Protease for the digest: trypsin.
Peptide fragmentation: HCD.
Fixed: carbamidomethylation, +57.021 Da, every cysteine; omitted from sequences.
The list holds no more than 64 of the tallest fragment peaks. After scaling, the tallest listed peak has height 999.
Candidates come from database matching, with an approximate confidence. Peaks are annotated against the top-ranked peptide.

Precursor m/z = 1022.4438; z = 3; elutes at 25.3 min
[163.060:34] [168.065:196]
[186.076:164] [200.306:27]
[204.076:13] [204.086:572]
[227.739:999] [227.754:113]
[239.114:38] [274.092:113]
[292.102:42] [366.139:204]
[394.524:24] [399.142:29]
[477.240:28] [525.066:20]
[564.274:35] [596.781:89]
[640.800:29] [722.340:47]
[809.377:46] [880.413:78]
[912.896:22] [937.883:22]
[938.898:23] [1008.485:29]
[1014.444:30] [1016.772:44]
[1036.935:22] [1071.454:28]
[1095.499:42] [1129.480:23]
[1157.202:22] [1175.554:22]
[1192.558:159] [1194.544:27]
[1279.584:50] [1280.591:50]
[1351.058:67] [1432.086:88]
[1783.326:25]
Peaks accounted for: 477.240 y4, 564.274 y5 +S, 722.340 y7 +SA, 809.377 y8 +S, 880.413 y9 +A, 1008.485 y10 +Q, 1095.499 y11 +S, 1192.558 y12 +P, 596.781 y12++, 1279.584 y13 +S, 239.114 b2 +TH, 399.142 b3 +C, 1016.772 p-NH3+++, 1280.591 y13 isotope
ID: THCLNNSVSSGTYSDYSPSQASSASSNTR
Assignment confidence: probable
Formula: C122H189N39O52S; Mass error: +1.0 ppm; Matched intensity: 20%; Bonds covered: 11 of 28; Order taken from the database: T1-H2, L4-Y16, S23-A24, S26-R29